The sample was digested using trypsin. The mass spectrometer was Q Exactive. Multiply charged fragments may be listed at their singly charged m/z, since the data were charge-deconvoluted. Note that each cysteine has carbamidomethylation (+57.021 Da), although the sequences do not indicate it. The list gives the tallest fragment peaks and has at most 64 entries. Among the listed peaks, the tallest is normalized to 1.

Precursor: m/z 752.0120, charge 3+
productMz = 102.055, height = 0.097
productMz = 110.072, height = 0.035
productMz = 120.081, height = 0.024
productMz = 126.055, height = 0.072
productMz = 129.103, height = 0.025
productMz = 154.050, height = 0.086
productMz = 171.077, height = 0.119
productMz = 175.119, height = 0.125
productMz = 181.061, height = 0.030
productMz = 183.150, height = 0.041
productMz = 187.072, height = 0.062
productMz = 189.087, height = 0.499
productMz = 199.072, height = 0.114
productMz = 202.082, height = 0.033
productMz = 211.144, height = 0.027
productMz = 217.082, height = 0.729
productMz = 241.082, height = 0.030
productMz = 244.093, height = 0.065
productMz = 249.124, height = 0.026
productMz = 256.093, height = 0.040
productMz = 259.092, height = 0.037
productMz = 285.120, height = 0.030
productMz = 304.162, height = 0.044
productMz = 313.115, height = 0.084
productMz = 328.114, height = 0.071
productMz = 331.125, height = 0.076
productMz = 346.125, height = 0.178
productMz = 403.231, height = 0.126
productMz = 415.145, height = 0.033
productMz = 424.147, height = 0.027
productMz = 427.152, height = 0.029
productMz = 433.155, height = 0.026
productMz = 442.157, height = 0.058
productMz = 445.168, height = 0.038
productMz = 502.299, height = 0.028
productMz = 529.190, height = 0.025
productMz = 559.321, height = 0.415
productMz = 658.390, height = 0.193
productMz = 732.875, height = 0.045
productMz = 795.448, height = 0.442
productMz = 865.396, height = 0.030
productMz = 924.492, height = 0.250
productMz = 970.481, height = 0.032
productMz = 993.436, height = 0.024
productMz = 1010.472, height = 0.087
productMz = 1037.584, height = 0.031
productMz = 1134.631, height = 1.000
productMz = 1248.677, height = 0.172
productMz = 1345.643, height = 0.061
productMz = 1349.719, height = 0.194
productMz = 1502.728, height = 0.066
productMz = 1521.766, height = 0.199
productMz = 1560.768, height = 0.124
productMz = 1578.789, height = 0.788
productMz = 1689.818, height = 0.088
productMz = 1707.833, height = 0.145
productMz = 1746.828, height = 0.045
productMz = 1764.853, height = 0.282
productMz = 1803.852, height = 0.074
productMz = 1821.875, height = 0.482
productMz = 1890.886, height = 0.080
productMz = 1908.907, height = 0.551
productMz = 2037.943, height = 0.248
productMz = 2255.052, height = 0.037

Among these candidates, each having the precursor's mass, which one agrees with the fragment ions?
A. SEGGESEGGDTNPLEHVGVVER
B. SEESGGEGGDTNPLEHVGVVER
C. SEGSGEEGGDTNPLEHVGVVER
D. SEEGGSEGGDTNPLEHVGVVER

Option B: SEESGGEGGDTNPLEHVGVVER. b and y ions with a match: 19 for A, 23 for B, 18 for C and 20 for D.

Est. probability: 99%
Labelled peaks: imm(E) = 102.055 | imm(H) = 110.072 | y1 = 175.119 | internal PL-CO = 183.150 | internal GE = 187.072 | a2 = 189.087 | b2-H2O = 199.072 | internal SGG = 202.082 | internal PL = 211.144 | b2 = 217.082 | internal EE-H2O = 241.082 | internal GGE = 244.093 | internal EE = 259.092 | y2 = 304.162 | internal DTN-H2O = 313.115 | b3-H2O = 328.114 | internal DTN = 331.125 | b3 = 346.125 | y3 = 403.231 | b4-H2O = 415.145 | b4 = 433.155 | y4 = 502.299 | b6-H2O = 529.190 | y5 = 559.321 | y6 = 658.390 | y13++ = 732.875 | y7 = 795.448 | y8 = 924.492 | y20-H2O++ = 1010.472 | y9 = 1037.584 | y10 = 1134.631 | y11 = 1248.677 | y12 = 1349.719 | y14 = 1521.766 | y15-H2O = 1560.768 | y15 = 1578.789 | y16-H2O = 1689.818 | y16 = 1707.833 | y17-H2O = 1746.828 | y17 = 1764.853 | y18-H2O = 1803.852 | y18 = 1821.875 | y19-H2O = 1890.886 | y19 = 1908.907 | y20 = 2037.943